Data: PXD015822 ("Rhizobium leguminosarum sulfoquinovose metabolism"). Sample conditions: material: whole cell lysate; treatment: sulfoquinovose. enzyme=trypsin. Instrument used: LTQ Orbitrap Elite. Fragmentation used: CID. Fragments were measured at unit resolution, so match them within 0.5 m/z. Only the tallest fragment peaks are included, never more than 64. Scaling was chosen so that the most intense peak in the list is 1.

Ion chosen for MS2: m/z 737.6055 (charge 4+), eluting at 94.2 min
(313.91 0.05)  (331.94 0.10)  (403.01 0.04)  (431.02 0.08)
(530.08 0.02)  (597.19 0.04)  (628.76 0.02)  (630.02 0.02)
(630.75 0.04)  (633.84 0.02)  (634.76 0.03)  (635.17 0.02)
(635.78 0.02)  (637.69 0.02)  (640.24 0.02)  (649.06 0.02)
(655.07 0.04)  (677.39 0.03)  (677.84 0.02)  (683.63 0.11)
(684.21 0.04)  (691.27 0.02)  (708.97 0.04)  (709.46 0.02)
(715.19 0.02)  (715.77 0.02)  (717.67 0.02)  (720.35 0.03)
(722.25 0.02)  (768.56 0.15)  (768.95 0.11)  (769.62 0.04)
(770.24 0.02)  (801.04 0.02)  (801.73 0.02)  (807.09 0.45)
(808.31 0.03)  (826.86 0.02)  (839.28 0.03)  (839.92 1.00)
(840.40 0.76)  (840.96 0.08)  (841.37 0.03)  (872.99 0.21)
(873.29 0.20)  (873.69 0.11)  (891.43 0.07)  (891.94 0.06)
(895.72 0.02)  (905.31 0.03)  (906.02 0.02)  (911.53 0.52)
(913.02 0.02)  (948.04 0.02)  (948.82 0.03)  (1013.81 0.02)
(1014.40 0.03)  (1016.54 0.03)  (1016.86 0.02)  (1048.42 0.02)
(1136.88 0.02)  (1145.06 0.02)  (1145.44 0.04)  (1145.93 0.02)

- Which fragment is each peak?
  y8 at 1016.54, y19^3 at 768.56, y20^3 at 807.09, y21^3 at 839.92, y22^3 at 872.99, y23^3 at 911.53, b3 at 331.94, b15^2 at 840.40

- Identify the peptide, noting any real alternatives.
  * DTDVVDC[Carbamidomethyl]ILQHIAAQHDVEEYHLAR, probability 0.99

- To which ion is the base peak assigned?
  m/z 839.92 is y21^3: the last 21 residues (VDCILQHIAAQHDVEEYHLAR), charge 3+.

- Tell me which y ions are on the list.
  y8, y19, y20, y21, y22 and y23.

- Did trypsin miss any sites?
  None.

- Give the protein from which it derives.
  Thymidylate kinase (ELH90_35460, A0A7M3DJD9, Rhizobium leguminosarum), residues 204 to 228; the same sequence is also encoded elsewhere (other genes: 1).